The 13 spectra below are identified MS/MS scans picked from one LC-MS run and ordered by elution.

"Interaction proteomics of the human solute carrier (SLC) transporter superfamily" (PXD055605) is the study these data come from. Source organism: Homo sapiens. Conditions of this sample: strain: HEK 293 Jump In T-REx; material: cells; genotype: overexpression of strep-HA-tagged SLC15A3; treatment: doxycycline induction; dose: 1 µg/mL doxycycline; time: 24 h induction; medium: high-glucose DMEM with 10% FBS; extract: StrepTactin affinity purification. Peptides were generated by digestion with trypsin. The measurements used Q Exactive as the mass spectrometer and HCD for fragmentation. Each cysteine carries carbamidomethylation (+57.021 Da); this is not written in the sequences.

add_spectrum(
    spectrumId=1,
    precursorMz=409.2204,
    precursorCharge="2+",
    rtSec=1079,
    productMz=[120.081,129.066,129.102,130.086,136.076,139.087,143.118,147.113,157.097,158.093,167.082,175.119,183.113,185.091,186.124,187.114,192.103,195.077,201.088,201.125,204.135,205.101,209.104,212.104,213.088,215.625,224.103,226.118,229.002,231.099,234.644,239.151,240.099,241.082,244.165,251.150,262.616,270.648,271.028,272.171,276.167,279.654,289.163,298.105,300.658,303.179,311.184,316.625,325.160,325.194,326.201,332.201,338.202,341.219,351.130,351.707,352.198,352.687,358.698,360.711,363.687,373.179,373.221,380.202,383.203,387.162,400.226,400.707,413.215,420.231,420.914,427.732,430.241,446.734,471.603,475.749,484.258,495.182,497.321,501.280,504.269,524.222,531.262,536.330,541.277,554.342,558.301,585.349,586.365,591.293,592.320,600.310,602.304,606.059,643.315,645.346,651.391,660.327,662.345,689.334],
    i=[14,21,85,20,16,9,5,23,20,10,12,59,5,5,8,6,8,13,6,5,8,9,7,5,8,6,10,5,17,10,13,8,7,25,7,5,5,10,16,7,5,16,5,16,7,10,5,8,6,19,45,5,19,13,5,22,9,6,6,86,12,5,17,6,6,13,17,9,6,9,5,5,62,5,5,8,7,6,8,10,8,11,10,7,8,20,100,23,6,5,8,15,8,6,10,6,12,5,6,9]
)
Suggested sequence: KMPASQR (90%)
Error: -1.7 ppm
Bonds covered: 4 of 6
Peaks accounted for: 158.093 (y(1)-NH3+); 175.119 (y(1)+); 270.648 (y(5)-H2O++); 279.654 (y(5)++); 303.179 (y(2)+); 373.179 (y(3)-NH3+); 400.707 (parent-NH3++); 541.277 (y(5)-NH3+); 558.301 (y(5)+); 643.315 (b(6)+); 689.334 (y(6)+)

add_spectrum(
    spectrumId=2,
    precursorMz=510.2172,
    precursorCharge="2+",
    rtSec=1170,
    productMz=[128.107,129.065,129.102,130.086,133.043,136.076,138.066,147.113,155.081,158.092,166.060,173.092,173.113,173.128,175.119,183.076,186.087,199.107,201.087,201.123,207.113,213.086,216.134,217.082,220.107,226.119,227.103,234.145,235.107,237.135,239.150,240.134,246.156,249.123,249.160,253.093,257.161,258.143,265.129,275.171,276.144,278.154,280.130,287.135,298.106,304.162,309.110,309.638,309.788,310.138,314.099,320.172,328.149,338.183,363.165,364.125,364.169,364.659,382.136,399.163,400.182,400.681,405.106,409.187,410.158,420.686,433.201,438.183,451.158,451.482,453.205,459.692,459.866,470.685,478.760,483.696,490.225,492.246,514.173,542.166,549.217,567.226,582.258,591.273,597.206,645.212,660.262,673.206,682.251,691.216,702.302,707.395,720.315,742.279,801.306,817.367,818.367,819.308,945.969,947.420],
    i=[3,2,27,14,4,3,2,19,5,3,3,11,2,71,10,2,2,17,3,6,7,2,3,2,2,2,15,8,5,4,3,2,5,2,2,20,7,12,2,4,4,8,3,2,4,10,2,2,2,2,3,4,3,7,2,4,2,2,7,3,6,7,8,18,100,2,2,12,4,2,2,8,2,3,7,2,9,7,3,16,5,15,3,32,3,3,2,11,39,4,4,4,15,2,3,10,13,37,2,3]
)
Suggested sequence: TVHDECMK (99%)
Error: -1.3 ppm
Bonds covered: 7 of 7
Peaks accounted for: 129.102 (y(1)-H2O+); 130.086 (y(1)-NH3+); 133.043 (imm C(cam)); 147.113 (y(1)+); 173.128 (a(2)+); 201.123 (b(2)+); 237.135 (internal-VH); 253.093 (internal-HD); 278.154 (y(2)+); 320.172 (b(3)-H2O+); 338.183 (b(3)+); 364.125 (internal-HDE-H2O); 382.136 (internal-HDE); 405.106 (internal-DEC); 410.158 (y(6)++); 438.183 (y(3)+); 453.205 (b(4)+); 459.692 (y(7)++); 542.166 (internal-HDEC); 549.217 (y(4)-H2O+); 567.226 (y(4)+); 682.251 (y(5)+); 742.279 (b(6)+); 801.306 (y(6)-H2O+); 819.308 (y(6)+)
Likely interfering peptide: EAPETGEER, charge 2, m/z 509.23; its peaks: 175.119 (y(1)+); 201.087 (b(2)+); 304.162 (y(2)+); 433.201 (y(3)+); 490.225 (y(4)+); 591.273 (y(5)+); 720.315 (y(6)+); 817.367 (y(7)+)

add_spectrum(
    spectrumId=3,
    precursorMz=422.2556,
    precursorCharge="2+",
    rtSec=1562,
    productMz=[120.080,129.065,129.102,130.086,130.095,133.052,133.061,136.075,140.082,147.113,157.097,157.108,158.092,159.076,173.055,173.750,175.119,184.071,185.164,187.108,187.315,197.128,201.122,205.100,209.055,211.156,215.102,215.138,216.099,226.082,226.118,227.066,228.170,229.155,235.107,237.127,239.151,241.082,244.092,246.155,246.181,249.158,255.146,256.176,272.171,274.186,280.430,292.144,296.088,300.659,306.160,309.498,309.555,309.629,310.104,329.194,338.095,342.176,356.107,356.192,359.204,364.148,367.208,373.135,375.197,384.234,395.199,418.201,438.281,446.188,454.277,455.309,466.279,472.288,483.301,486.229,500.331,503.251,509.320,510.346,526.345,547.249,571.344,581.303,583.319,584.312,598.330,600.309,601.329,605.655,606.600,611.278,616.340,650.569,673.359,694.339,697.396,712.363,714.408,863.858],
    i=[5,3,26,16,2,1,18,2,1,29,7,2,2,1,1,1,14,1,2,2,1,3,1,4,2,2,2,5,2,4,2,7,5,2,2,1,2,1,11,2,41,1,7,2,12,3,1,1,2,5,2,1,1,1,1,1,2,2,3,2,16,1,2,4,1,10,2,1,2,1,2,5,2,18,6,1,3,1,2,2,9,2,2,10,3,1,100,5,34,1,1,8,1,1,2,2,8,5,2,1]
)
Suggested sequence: RVQVDVK (98%)
Error: -0.9 ppm
Bonds covered: 5 of 6
Peaks accounted for: 129.102 (y(1)-H2O+); 130.086 (y(1)-NH3+); 147.113 (y(1)+); 187.108 (internal-VD-CO); 215.102 (internal-VD); 228.170 (y(2)-H2O+); 229.155 (y(2)-NH3+); 239.151 (b(2)-NH3+); 246.181 (y(2)+); 256.176 (b(2)+); 367.208 (b(3)-NH3+); 384.234 (b(3)+); 455.309 (a(4)+); 466.279 (b(4)-NH3+); 483.301 (b(4)+); 581.303 (b(5)-NH3+); 598.330 (b(5)+); 697.396 (b(6)+)

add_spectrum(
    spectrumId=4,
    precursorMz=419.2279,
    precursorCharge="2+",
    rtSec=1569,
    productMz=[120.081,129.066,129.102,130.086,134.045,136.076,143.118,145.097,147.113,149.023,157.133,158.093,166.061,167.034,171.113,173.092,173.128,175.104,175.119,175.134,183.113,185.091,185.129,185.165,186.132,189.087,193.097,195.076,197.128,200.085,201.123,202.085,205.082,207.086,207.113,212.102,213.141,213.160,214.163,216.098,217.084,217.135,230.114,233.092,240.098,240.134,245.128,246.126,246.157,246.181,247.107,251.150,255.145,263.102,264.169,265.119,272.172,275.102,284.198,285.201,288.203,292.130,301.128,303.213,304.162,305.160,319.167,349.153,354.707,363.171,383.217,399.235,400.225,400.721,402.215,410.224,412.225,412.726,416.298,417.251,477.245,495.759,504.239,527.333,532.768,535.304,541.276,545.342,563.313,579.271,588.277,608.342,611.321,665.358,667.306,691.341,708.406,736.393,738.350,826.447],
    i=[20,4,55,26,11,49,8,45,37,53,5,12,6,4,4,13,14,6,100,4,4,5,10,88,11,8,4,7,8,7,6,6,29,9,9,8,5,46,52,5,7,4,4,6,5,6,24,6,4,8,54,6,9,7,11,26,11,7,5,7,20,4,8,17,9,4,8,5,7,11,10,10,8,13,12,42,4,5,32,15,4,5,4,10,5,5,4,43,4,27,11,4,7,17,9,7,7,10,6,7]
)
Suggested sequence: TAGYQAVK (98%)
Error: +2.4 ppm
Bonds covered: 5 of 7
Peaks accounted for: 129.102 (y(1)-H2O+); 130.086 (y(1)-NH3+); 136.076 (imm Y); 145.097 (a(2)+); 147.113 (y(1)+); 173.092 (b(2)+); 212.102 (b(3)-H2O+); 230.114 (b(3)+); 246.181 (y(2)+); 410.224 (parent-H2O++); 608.342 (y(5)+); 665.358 (y(6)+); 691.341 (b(7)+); 736.393 (y(7)+)

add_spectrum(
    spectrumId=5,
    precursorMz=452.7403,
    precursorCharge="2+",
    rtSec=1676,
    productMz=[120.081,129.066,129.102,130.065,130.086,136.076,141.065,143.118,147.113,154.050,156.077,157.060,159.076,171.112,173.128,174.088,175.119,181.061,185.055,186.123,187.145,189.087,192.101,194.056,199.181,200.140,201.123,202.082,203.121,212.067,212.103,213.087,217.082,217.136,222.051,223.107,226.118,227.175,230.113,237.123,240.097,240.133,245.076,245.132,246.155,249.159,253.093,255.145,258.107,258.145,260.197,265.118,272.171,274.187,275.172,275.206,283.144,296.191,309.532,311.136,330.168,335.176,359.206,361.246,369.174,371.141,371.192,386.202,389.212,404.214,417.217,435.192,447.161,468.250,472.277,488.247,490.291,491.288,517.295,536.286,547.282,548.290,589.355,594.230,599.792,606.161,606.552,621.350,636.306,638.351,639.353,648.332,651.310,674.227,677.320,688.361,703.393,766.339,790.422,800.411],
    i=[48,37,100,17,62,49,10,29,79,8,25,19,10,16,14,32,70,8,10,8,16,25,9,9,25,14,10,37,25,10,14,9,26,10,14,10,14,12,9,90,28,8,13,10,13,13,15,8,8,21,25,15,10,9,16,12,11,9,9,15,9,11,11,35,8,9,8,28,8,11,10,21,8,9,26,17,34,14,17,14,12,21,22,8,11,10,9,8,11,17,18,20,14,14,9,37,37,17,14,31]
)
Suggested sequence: NSNVETLK (99%)
Error: -0.1 ppm
Bonds covered: 7 of 7
Peaks accounted for: 129.102 (y(1)-H2O+); 130.086 (y(1)-NH3+); 147.113 (y(1)+); 174.088 (a(2)+); 185.055 (b(2)-NH3+); 202.082 (b(2)+); 260.197 (y(2)+); 330.168 (internal-VET); 361.246 (y(3)+); 472.277 (y(4)-H2O+); 490.291 (y(4)+); 589.355 (y(5)+); 703.393 (y(6)+); 790.422 (y(7)+)

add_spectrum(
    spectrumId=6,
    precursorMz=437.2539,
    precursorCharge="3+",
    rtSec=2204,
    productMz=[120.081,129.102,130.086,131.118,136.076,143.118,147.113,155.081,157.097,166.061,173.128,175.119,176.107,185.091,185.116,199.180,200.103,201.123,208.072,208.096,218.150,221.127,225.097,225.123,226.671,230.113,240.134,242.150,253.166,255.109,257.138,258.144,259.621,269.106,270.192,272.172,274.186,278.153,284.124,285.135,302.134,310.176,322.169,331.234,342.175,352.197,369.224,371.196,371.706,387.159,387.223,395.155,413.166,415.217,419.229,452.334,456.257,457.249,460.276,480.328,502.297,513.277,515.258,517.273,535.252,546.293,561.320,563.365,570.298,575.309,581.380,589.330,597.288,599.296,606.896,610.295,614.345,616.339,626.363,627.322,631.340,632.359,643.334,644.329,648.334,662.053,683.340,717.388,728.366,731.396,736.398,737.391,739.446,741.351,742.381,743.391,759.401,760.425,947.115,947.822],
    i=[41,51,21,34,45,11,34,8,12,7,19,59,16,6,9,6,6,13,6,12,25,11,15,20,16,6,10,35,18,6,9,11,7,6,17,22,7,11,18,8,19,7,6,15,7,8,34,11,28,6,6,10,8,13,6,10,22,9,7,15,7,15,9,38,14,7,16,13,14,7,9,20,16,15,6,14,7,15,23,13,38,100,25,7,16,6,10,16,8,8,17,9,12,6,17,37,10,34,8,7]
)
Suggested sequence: LTLIALDGGSPPR (90%)
Error: -0.2 ppm
Bonds covered: 6 of 12
Peaks accounted for: 175.119 (y(1)+); 185.116 (y(3)++); 272.172 (y(2)+); 352.197 (y(3)-NH3+); 369.224 (y(3)+); 456.257 (y(4)+); 513.277 (y(5)+); 570.298 (y(6)+)

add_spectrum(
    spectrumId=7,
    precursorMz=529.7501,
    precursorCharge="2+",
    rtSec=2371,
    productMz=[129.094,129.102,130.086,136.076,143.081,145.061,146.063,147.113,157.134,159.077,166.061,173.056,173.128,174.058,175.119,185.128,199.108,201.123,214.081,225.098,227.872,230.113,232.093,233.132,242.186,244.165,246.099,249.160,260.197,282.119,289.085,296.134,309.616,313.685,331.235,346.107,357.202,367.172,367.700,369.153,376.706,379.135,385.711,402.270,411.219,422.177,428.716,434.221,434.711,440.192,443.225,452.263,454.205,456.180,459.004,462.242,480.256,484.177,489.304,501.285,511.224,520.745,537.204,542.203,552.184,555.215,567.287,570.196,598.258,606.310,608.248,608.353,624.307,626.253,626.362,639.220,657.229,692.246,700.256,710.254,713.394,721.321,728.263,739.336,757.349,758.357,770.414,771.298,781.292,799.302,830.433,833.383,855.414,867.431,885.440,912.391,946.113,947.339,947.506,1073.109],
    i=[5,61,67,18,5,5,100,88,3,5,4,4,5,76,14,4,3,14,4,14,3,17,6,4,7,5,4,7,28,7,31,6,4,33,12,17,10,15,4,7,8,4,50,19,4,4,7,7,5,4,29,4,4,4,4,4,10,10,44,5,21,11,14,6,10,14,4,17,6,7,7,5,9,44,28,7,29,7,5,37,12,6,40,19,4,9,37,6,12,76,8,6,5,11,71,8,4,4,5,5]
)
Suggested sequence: (+42.01)-MDGSHSAALK (99%)
Error: -0.6 ppm
Bonds covered: 9 of 9
Peaks accounted for: 129.102 (y(1)-H2O+); 130.086 (y(1)-NH3+); 143.081 (internal-AA); 145.061 (internal-GS); 146.063 (a(1)+); 147.113 (y(1)+); 157.134 (internal-AL-CO); 159.077 (internal-SA); 173.056 (internal-DG); 174.058 (b(1)+); 185.128 (internal-AL); 225.098 (internal-SH); 230.113 (internal-SAA); 242.186 (y(2)-H2O+); 260.197 (y(2)+); 282.119 (internal-GSH); 289.085 (b(2)+); 296.134 (internal-HSA); 313.685 (y(6)++); 331.235 (y(3)+); 346.107 (b(3)+); 357.202 (y(7)++); 367.172 (internal-HSAA); 369.153 (internal-GSHS); 376.706 (y(8)-H2O++); 385.711 (y(8)++); 402.270 (y(4)+); 434.221 (y(9)-H2O++); 434.711 (y(9)-NH3++); 443.225 (y(9)++); 489.304 (y(5)+); 520.745 (parent-H2O++); 542.203 (a(5)+); 552.184 (b(5)-H2O+); 570.196 (b(5)+); 608.353 (y(6)-H2O+); 626.362 (y(6)+); 639.220 (b(6)-H2O+); 657.229 (b(6)+); 710.254 (b(7)-H2O+); 713.394 (y(7)+); 728.263 (b(7)+); 770.414 (y(8)+); 781.292 (b(8)-H2O+); 799.302 (b(8)+); 867.431 (y(9)-H2O+); 885.440 (y(9)+); 912.391 (b(9)+)

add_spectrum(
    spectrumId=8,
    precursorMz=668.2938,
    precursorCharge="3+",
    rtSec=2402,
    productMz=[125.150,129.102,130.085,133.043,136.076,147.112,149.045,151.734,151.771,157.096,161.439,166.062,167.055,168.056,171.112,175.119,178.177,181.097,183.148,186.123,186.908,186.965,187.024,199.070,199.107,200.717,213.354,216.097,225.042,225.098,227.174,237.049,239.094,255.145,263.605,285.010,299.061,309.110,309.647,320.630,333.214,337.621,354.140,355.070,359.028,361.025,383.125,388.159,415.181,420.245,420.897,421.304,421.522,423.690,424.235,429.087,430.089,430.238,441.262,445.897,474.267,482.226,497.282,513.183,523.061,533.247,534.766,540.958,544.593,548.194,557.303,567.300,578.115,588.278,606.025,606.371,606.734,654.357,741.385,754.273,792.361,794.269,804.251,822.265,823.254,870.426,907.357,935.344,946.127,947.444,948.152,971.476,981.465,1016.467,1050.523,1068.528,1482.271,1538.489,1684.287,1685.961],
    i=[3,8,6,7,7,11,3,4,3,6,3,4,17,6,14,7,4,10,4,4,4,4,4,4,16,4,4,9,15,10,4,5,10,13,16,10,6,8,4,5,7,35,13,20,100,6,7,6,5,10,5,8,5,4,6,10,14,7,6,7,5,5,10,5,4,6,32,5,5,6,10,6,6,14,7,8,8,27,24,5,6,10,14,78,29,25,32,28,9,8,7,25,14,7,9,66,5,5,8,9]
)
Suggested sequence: HSYCCGGLPTESPHSSVK (99%)
Error: -3.9 ppm
Bonds covered: 14 of 17
Peaks accounted for: 129.102 (y(1)-H2O+); 130.085 (y(1)-NH3+); 133.043 (imm C(cam)); 136.076 (imm Y); 147.112 (y(1)+); 225.098 (b(2)+); 333.214 (y(3)+); 383.125 (b(6)++); 388.159 (b(3)+); 415.181 (internal-PTES); 420.245 (y(4)+); 534.766 (y(10)++); 548.194 (b(4)+); 557.303 (y(5)+); 654.357 (y(6)+); 741.385 (y(7)+); 794.269 (a(7)+); 804.251 (b(7)-H2O+); 822.265 (b(7)+); 870.426 (y(8)+); 907.357 (a(8)+); 935.344 (b(8)+); 971.476 (y(9)+); 1050.523 (y(10)-H2O+); 1068.528 (y(10)+)

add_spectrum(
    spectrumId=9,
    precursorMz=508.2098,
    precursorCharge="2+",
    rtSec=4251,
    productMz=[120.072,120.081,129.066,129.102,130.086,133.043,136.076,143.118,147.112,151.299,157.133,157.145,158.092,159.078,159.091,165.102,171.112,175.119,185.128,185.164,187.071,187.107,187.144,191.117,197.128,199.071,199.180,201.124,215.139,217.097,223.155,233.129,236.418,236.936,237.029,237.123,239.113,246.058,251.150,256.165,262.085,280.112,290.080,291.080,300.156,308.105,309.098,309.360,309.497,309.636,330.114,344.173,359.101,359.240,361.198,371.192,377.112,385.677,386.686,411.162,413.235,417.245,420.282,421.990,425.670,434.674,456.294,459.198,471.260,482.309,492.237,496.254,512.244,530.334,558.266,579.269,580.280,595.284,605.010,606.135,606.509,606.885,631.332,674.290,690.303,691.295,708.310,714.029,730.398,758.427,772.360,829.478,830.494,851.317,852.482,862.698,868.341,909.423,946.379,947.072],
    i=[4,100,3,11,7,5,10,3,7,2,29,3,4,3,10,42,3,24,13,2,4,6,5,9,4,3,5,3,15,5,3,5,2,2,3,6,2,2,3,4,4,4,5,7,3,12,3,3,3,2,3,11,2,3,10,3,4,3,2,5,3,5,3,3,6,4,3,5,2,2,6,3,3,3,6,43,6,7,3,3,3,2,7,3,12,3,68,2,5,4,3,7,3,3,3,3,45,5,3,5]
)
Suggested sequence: FCESMWR (99%)
Error: -0.1 ppm
Bonds covered: 6 of 6
Peaks accounted for: 120.081 (imm F); 133.043 (imm C(cam)); 158.092 (y(1)-NH3+); 159.091 (imm W); 175.119 (y(1)+); 262.085 (internal-CE-CO); 280.112 (a(2)+); 290.080 (internal-CE); 308.105 (b(2)+); 344.173 (y(2)-NH3+); 359.101 (internal-CES-H2O); 361.198 (y(2)+); 377.112 (internal-CES); 425.670 (y(6)-H2O++); 434.674 (y(6)++); 492.237 (y(3)+); 579.269 (y(4)+); 690.303 (y(5)-H2O+); 708.310 (y(5)+); 851.317 (y(6)-NH3+); 868.341 (y(6)+)

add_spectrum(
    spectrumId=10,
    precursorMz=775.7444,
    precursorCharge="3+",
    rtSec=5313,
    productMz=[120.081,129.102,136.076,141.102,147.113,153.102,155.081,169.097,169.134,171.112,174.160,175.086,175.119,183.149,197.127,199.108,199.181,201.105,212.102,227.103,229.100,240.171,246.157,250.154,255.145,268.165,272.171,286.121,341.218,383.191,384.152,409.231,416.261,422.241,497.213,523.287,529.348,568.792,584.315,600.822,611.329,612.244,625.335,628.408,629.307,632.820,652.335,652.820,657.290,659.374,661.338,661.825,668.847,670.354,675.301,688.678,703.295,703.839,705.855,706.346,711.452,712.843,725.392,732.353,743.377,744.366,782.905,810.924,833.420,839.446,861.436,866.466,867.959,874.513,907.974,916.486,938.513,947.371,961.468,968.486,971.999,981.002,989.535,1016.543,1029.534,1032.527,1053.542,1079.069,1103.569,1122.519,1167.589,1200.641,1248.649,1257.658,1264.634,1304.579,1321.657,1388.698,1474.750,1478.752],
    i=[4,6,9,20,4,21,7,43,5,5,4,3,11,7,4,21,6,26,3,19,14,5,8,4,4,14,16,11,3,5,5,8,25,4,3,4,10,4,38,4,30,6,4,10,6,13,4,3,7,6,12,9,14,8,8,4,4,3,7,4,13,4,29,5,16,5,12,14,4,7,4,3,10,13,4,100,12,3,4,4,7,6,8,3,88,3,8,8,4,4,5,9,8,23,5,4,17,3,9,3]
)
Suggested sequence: APVPEPGLDLSLSPRPDSPQPR (99%)
Error: -0.5 ppm
Bonds covered: 14 of 21
Peaks accounted for: 141.102 (a(2)+); 155.081 (internal-PG); 169.097 (b(2)+); 169.134 (internal-PV-CO); 171.112 (internal-GL); 175.119 (y(1)+); 197.127 (internal-PV); 199.108 (internal-PE-CO); 227.103 (internal-PE); 240.171 (a(3)+); 250.154 (b(3)-H2O+); 255.145 (y(2)-NH3+); 268.165 (b(3)+); 272.171 (y(2)+); 383.191 (internal-PGLD); 568.792 (y(10)++); 584.315 (y(5)+); 625.335 (y(11)++); 668.847 (y(12)++); 725.392 (y(13)++); 782.905 (y(14)++); 839.446 (y(15)++); 867.959 (y(16)++); 907.974 (y(17)-NH3++); 916.486 (y(17)++); 971.999 (y(18)-H2O++); 981.002 (y(18)++); 989.535 (b(10)+); 1029.534 (y(19)++); 1032.527 (y(9)-NH3+); 1079.069 (y(20)++)

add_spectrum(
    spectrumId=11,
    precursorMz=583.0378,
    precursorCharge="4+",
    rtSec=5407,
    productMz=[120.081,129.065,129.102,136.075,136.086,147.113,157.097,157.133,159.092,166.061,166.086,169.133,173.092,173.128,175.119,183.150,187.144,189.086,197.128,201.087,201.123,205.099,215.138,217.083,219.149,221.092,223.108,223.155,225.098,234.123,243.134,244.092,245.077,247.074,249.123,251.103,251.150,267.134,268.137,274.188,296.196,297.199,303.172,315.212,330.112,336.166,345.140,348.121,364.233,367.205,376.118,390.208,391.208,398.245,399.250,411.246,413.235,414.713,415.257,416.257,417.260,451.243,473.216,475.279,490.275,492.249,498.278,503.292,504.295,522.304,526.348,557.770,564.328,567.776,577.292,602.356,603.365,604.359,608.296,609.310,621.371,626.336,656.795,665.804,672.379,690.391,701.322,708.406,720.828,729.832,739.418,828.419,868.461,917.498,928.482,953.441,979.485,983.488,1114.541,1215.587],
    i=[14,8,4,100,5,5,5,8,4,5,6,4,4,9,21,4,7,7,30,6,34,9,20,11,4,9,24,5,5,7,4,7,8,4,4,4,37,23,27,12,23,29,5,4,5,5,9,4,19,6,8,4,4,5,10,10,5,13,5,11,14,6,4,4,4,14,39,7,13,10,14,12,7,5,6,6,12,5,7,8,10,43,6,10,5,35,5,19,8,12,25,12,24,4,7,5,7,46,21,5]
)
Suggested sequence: LHLGTVSYGADTMDEIQSHVR (99%)
Error: +2.3 ppm
Bonds covered: 18 of 20
Peaks accounted for: 129.065 (internal-GA); 136.075 (imm Y); 173.128 (internal-TV-CO); 175.119 (y(1)+); 189.086 (internal-DT-CO); 201.123 (internal-TV); 215.138 (internal-EI-CO); 217.083 (internal-DT); 221.092 (internal-YG); 223.108 (internal-SY-CO); 223.155 (a(2)+); 225.098 (internal-SH); 243.134 (internal-EI); 244.092 (internal-GAD); 245.077 (internal-DE); 247.074 (internal-MD); 251.103 (internal-SY); 251.150 (b(2)+); 274.188 (y(2)+); 330.112 (internal-DTM-H2O); 345.140 (internal-GADT); 348.121 (internal-DTM); 364.233 (b(3)+); 376.118 (internal-MDE); 411.246 (y(3)+); 492.249 (y(8)++); 498.278 (y(4)+); 504.295 (b(5)-H2O+); 522.304 (b(5)+); 603.365 (b(6)-H2O+); 608.296 (b(12)++); 609.310 (y(5)-NH3+); 621.371 (b(6)+); 626.336 (y(5)+); 656.795 (y(11)-H2O++); 665.804 (y(11)++); 690.391 (b(7)-H2O+); 701.322 (y(12)++); 708.406 (b(7)+); 720.828 (y(13)-H2O++); 729.832 (y(13)++); 739.418 (y(6)+); 868.461 (y(7)+); 928.482 (b(9)+); 983.488 (y(8)+); 1114.541 (b(11)+); 1215.587 (b(12)+)
Likely interfering peptide: ALDDFVLGSAR, charge 2, m/z 582.31; its peaks: 390.208 (y(4)+); 503.292 (y(5)+); 602.356 (y(6)+); 979.485 (y(9)+)

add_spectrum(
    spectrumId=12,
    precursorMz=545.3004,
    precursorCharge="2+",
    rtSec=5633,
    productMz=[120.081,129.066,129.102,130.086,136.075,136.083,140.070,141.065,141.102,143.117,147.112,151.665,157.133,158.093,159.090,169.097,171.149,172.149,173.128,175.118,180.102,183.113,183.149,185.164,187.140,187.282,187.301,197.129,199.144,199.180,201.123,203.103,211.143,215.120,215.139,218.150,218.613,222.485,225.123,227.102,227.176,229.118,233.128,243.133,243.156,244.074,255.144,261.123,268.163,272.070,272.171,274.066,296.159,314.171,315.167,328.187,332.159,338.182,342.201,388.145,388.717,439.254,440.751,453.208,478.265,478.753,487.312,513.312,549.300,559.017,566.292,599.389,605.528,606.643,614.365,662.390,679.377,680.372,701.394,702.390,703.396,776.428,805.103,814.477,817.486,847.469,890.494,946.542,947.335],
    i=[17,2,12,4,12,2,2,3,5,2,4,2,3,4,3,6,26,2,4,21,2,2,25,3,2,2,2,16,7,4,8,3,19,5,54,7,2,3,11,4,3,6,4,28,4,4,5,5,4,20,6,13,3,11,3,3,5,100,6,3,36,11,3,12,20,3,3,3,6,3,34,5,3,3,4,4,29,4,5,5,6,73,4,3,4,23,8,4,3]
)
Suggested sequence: LEAYILDPR (85%)
Error: -0.3 ppm
Bonds covered: 5 of 8
Peaks accounted for: 136.075 (imm Y); 158.093 (y(1)-NH3+); 175.118 (y(1)+); 215.139 (a(2)+); 225.123 (b(2)-H2O+); 243.133 (b(2)+); 255.144 (y(2)-NH3+); 272.171 (y(2)+); 296.159 (b(3)-H2O+); 314.171 (b(3)+); 342.201 (internal-ILD); 388.717 (y(6)++); 439.254 (internal-ILDP); 703.396 (b(6)+); 776.428 (y(6)+); 847.469 (y(7)+)

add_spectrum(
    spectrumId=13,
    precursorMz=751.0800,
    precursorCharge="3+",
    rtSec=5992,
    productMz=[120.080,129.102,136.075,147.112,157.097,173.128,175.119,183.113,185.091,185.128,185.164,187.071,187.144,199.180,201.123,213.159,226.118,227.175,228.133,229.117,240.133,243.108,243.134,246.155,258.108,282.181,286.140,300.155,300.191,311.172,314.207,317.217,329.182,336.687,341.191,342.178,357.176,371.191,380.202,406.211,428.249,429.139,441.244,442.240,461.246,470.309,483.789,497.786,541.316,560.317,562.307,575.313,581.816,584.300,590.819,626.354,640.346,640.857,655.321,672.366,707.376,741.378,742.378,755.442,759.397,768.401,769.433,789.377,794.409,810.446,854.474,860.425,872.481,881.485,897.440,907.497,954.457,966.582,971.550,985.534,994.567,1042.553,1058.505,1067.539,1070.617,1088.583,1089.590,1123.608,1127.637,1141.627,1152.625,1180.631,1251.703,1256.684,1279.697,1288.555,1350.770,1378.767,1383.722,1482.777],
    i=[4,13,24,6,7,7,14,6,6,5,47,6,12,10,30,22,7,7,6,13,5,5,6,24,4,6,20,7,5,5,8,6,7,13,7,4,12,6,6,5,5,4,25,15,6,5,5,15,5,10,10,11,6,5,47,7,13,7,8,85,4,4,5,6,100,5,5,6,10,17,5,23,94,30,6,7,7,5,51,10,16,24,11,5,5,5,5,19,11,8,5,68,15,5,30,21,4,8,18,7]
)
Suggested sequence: VEGAVSLLVGGQVGTETLVTHGK (99%)
Error: -1.7 ppm
Bonds covered: 13 of 22
Peaks accounted for: 129.102 (y(1)-H2O+); 147.112 (y(1)+); 201.123 (a(2)+); 229.117 (b(2)+); 286.140 (b(3)+); 329.182 (a(4)+); 341.191 (y(3)+); 357.176 (b(4)+); 442.240 (y(4)+); 541.316 (y(5)+); 562.307 (y(11)-H2O++); 755.442 (y(7)+); 769.433 (b(8)+); 985.534 (y(9)+); 1042.553 (y(10)+); 1123.608 (y(11)-H2O+); 1141.627 (y(11)+); 1383.722 (y(14)+); 1482.777 (y(15)+)
Likely interfering peptide: LLSRPQDALEGVVLSPSLEAR, charge 3, m/z 750.75; its peaks: 175.119 (y(1)+); 227.175 (b(2)+); 246.155 (y(2)+); 314.207 (b(3)+); 470.309 (b(4)+); 575.313 (y(5)+); 672.366 (y(6)+); 759.397 (y(7)+); 810.446 (b(7)+); 872.481 (y(8)+); 881.485 (b(8)+); 971.550 (y(9)+); 994.567 (b(9)+); 1070.617 (y(10)+); 1127.637 (y(11)+); 1180.631 (b(11)+); 1256.684 (y(12)+); 1279.697 (b(12)+); 1378.767 (b(13)+)